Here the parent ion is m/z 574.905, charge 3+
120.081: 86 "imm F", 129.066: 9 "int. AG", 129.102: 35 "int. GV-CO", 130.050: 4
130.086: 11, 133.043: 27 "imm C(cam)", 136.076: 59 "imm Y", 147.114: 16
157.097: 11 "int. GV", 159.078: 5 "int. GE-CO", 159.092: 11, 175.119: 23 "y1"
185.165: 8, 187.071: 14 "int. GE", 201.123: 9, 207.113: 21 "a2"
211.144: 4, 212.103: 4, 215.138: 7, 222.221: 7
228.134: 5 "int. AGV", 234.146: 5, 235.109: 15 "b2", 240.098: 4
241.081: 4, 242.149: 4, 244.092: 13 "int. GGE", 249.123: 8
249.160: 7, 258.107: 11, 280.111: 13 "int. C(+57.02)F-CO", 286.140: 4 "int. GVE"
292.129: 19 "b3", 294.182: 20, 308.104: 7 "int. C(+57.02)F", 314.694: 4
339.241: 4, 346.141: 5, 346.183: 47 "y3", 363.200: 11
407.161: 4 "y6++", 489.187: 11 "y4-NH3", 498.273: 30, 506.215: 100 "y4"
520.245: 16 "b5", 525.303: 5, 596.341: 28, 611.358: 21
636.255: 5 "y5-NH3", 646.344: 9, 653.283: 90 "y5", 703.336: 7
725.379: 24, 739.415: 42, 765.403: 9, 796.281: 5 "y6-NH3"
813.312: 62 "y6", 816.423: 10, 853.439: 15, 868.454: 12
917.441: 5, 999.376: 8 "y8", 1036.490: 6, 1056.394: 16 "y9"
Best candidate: YAGVEFGGEC(+57.02)FC(+57.02)GNR (prob. 99%)
Modified residues: carbamidomethylation on C10 and carbamidomethylation on C12
Calculated mass: 1721.6926 Da
Matched intensity: 65%
Backbone bonds with an ion: 10 of 14
Protein: WSC domain-containing protein (SMACR_04850, A0A8S8ZXU5)
Species: Sordaria macrospora

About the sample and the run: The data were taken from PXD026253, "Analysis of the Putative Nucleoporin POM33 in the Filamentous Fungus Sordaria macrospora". Taxon: Sordaria macrospora. Sample details: material: mycelium; medium: biomalt maize medium (BMM), liquid; time: 3 days growth; extract: anti-TagRFP-T pulldown, in-gel tryptic digest. The peptides result from digestion with trypsin. The instrument was Q Exactive HF. Fragments with a clear isotope pattern were recalculated as singly charged ions.